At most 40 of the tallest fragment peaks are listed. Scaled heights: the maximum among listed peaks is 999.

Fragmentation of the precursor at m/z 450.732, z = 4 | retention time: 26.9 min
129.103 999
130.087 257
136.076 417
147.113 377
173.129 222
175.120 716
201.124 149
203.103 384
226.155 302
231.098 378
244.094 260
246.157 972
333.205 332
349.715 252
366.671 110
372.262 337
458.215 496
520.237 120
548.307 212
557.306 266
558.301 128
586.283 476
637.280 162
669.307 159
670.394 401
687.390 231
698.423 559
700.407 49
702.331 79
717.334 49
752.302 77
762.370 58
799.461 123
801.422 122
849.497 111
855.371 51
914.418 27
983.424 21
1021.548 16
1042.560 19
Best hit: RWDQTADQTPGATPKK 99%
Modified residues: none | Elemental formula: C77H122N24O26 | Theoretical neutral mass: 1798.8962 Da | Share of listed intensity explained: 43% | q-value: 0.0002 | Protein match: Splicing factor 3B subunit 1 (Sf3b1, Q99NB9) | Organism: Mus musculus | Observed mass: 1798.899 Da
Identified fragments: 129.103 -> y(1)-H2O+ | 698.423 -> y(7)+ | 458.215 -> b(3)+ | 586.283 -> b(4)+ | 147.113 -> y(1)+ | 372.262 -> y(3)+ | 557.306 -> y(11)++ | 130.087 -> y(1)-NH3+ | 349.715 -> y(7)++ | 669.307 -> b(5)-H2O+ | 201.124 -> y(6)+++ | 799.461 -> y(8)+ | 855.371 -> b(7)-H2O+ | 983.424 -> b(8)-H2O+ | 1042.560 -> y(10)+

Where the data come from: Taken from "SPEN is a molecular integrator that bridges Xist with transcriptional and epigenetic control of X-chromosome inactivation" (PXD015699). Organism of origin: Mus musculus. The sample: material: nuclear extract; extract: GFP-trap immunoprecipitate. Proteins were subjected to digestion with trypsin. Spectra were acquired by HCD fragmentation; the instrument was Q Exactive HF-X.